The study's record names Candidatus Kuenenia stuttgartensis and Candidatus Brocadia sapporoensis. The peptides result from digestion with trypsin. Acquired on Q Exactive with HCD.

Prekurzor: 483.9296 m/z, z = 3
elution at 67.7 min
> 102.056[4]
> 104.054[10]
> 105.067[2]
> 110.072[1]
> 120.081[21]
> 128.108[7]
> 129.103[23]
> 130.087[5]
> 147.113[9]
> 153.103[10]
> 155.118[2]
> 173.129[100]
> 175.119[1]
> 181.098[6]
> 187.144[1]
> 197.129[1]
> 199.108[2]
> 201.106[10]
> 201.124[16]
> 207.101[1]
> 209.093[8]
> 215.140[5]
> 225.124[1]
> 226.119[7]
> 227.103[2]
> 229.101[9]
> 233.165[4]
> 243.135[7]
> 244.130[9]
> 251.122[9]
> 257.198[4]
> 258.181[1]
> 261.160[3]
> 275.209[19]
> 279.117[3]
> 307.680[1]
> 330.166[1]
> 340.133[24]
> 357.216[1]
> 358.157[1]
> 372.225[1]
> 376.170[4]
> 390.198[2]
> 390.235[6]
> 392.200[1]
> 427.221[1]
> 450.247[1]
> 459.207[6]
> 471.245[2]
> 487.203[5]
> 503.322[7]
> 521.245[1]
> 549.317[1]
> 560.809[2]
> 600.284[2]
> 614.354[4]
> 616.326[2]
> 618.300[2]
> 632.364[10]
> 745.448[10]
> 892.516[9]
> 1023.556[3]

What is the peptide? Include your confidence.
SIEPMFLEIDKK
Confidence: 99%
Also possible: none found

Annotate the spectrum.
102.056 is E immonium, 104.054 is M immonium, 120.081 is F immonium, 129.103 is y1-H2O, 130.087 is y1-NH3, 147.113 is y1, 173.129 is a2, 199.108 is internal EP-CO, 201.106 is internal PM-CO, 201.124 is b2, 209.093 is internal EP-H2O, 215.140 is internal IE-CO, 225.124 is internal IE-H2O, 227.103 is internal EP, 229.101 is internal PM, 233.165 is internal FL-CO, 243.135 is internal IE, 244.130 is internal DK, 251.122 is internal MF-CO, 257.198 is y2-H2O, 258.181 is y2-NH3, 261.160 is internal FL, 275.209 is y2, 279.117 is internal MF, 307.680 is y5-H2O++, 330.166 is b3, 357.216 is internal IDK, 372.225 is y3-H2O, 376.170 is internal PMF, 390.235 is y3, 392.200 is internal MFL, 427.221 is b4, 471.245 is internal LEID, 503.322 is y4, 521.245 is internal MFLE, 560.809 is y9++, 614.354 is y5-H2O, 616.326 is y10-H2O++, 618.300 is internal PMFLE, 632.364 is y5, 745.448 is y6, 892.516 is y7, 1023.556 is y8